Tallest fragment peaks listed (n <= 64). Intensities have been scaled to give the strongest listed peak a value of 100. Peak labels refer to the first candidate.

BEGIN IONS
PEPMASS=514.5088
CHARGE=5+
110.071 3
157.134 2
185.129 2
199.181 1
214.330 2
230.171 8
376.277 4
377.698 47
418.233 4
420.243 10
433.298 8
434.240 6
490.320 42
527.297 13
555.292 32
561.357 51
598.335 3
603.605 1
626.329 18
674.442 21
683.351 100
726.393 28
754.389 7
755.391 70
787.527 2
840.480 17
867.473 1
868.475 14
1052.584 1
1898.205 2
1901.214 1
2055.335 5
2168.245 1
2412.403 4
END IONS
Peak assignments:
230.17	tag ion
376.28	y1
420.24	b5-H2O 2+
433.30	y2
490.32	y3
561.36	y4
626.33	b3-NH3
674.44	y5
787.53	y6
Interpretation: (+229.16)-C(+57.02)PRLTAAQRIALNSLLAGGK(+229.16)
Estimated probability: 90%
Molecular formula: C106[13C]8H200N32[15N]2O30S; Precursor mass error: -0.9 ppm; Matched intensity: 31%; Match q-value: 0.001; Order not fixed by the main ion series: C1-S14

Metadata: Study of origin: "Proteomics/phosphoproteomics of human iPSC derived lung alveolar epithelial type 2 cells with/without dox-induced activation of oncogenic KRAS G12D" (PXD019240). This sample is of Homo sapiens origin. Sample conditions: strain: iPSC line with NKX2-1 GFP and SFTPC tdTomato reporters; material: iPSC-derived alveolar epithelial type 2 cells; genotype: doxycycline-inducible KRAS G12D in AAVS1; extract: whole proteome; tmt mix: doxycycline vs vehicle. Digestion was done with trypsin. Spectra from Q Exactive HF-X. These are deconvoluted peaks, so an ion of higher charge, the precursor included, can appear at its 1+ m/z.